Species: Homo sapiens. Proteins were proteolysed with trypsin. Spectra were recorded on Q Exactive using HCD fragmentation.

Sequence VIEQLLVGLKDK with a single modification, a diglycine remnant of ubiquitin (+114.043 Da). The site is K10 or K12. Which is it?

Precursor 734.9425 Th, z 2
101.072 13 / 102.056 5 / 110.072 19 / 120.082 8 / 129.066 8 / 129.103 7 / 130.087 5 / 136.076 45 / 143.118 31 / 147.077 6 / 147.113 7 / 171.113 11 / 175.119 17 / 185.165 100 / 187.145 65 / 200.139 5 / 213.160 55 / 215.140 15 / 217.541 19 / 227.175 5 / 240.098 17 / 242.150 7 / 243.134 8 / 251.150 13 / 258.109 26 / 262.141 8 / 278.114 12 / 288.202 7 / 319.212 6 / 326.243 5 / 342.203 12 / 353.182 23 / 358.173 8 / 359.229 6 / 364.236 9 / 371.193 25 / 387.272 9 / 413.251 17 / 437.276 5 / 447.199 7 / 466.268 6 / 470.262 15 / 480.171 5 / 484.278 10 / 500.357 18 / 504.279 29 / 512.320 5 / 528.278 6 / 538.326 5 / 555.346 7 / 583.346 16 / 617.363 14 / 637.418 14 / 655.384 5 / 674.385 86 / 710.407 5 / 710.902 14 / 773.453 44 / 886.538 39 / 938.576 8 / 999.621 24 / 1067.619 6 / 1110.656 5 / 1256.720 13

The peptide is VIEQLLVGLK[GG]DK; the site is K10. Ion(s) y1 at 147.113 and y2 at 262.141: match for K10, no match for K12.

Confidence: confident
Fragment assignments: 101.072 immonium Q, 102.056 immonium E, 129.103 y1-H2O, 130.087 y1-NH3, 143.118 int(GL-CO), 147.113 y1, 171.113 int(GL), 185.165 a2, 213.160 b2, 215.140 int(IE-CO), 227.175 int(LL), 240.098 int(EQ-H2O), 242.150 int(QL), 243.134 int(IE), 258.109 int(EQ), 262.141 y2, 326.243 int(LLV), 342.203 b3, 353.182 int(IEQ-H2O), 358.173 int(K[GG]D), 371.193 int(IEQ), 413.251 int(GLK[GG]), 470.262 b4, 484.278 int(IEQL), 504.279 y3, 512.320 int(VGLK[GG]), 528.278 int(GLK[GG]D), 583.346 b5, 617.363 y4, 674.385 y5, 773.453 y6, 886.538 y7, 999.621 y8, 1110.656 y9-NH3, 1256.720 y10